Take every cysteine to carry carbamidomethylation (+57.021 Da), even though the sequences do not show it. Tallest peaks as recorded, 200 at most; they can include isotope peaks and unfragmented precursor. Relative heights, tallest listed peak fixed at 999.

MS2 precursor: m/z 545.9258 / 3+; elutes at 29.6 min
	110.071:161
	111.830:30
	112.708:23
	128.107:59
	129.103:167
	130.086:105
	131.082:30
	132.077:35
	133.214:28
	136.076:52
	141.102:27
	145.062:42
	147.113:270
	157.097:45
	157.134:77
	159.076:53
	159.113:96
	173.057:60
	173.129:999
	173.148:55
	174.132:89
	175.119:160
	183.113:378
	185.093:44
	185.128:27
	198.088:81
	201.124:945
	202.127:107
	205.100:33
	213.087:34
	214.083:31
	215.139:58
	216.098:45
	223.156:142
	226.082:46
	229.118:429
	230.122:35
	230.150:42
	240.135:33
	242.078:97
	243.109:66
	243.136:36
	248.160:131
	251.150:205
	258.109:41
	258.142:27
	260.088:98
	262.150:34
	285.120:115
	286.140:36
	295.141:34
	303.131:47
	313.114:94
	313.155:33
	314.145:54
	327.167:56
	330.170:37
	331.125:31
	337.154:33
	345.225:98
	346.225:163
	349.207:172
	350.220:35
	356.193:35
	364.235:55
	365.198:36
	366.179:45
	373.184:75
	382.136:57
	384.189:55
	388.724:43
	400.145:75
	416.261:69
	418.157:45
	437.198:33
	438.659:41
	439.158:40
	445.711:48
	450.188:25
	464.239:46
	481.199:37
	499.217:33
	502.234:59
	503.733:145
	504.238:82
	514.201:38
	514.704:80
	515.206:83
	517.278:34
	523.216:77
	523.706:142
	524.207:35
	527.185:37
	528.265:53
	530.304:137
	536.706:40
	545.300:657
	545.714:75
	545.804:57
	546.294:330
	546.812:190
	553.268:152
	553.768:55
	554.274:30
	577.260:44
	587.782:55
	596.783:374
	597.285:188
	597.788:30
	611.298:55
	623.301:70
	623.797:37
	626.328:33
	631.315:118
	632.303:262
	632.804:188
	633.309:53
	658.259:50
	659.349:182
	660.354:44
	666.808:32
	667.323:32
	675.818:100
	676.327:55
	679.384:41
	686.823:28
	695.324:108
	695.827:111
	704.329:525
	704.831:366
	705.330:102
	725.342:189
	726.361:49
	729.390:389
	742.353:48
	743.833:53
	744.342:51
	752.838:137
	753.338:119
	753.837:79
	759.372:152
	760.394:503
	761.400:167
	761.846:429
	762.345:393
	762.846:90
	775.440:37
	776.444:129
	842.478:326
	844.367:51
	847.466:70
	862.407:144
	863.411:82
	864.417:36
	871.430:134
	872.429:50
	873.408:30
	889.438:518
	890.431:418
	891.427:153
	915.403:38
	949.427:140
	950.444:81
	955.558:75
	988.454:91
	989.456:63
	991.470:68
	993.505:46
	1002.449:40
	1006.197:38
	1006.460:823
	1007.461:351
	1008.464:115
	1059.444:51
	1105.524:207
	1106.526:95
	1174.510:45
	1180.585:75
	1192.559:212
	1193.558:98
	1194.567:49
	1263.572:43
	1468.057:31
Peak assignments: 110.071 (imm(H)), 129.103 (y(1)-H2O), 130.086 (y(1)-NH3), 131.082 (int SA-CO), 145.062 (int GS), 147.113 (y(1)), 157.097 (int VG), 159.076 (int SA), 173.057 (int DG), 198.088 (int GSA-H2O), 201.124 (a(2)), 202.127 (a(2) 13C), 216.098 (int GSA), 229.118 (b(2)), 230.122 (b(2) 13C), 230.150 (y(2)-H2O), 242.078 (int DGS-H2O), 248.160 (y(2)), 258.142 (a(3)), 260.088 (int DGS), 286.140 (b(3)), 303.131 (int GSAS), 331.125 (int DGSA), 349.207 (y(3)), 464.239 (y(4)), 503.733 (y(9)(2+)), 504.238 (y(9)(2+) 13C), 514.201 (int HNFD), 553.268 (y(10)(2+)), 553.768 (y(10)(2+) 13C), 554.274 (y(10)(2+) 13C2), 587.782 (y(11)-H2O(2+)), 596.783 (y(11)(2+)), 597.285 (y(11)(2+) 13C), 597.788 (y(11)(2+) 13C2), 611.298 (y(5)), 623.301 (y(12)-H2O(2+)), 623.797 (y(12)-H2O(2+) 13C), 632.303 (y(12)(2+)), 632.804 (y(12)(2+) 13C), 633.309 (y(12)(2+) 13C2), 666.808 (y(13)-H2O(2+)), 675.818 (y(13)(2+)), 695.324 (y(14)-H2O(2+)), 695.827 (y(14)-H2O(2+) 13C), 704.329 (y(14)(2+)), 704.831 (y(14)(2+) 13C), 705.330 (y(14)(2+) 13C2), 725.342 (y(6)), 752.838 (y(15)-H2O(2+)), 753.338 (y(15)-H2O(2+) 13C), 753.837 (y(15)-H2O(2+) 13C2), 761.846 (y(15)(2+)), 762.345 (y(15)(2+) 13C), 762.846 (y(15)(2+) 13C2), 862.407 (y(7)), 863.411 (y(7) 13C), 864.417 (y(7) 13C2), 949.427 (y(8)), 988.454 (y(9)-H2O), 989.456 (y(9)-H2O 13C), 1006.460 (y(9)), 1007.461 (y(9) 13C), 1008.464 (y(9) 13C2), 1105.524 (y(10)), 1106.526 (y(10) 13C), 1192.559 (y(11)), 1193.558 (y(11) 13C), 1194.567 (y(11) 13C2)
Best hit: LDGSASVGSHNFDTTK (99%)
Modified residues: none; Molecular formula: C68H106N20O27; Theoretical neutral mass: 1634.7536 Da; Mass error: +1.2 ppm; Matched intensity: 48%; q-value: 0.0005; Protein's organism: Homo sapiens; Precursor neutral mass: 1634.756 Da; Termini: one end was not made by the enzyme; Order not shown by the fragments: none

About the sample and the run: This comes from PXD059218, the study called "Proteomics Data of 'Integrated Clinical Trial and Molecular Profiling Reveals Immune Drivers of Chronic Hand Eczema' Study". The sample was prepared from Homo sapiens. Experimental condition: material: skin. The digest was prepared with trypsin. Instrument and fragmentation method: Orbitrap Exploris 480, HCD.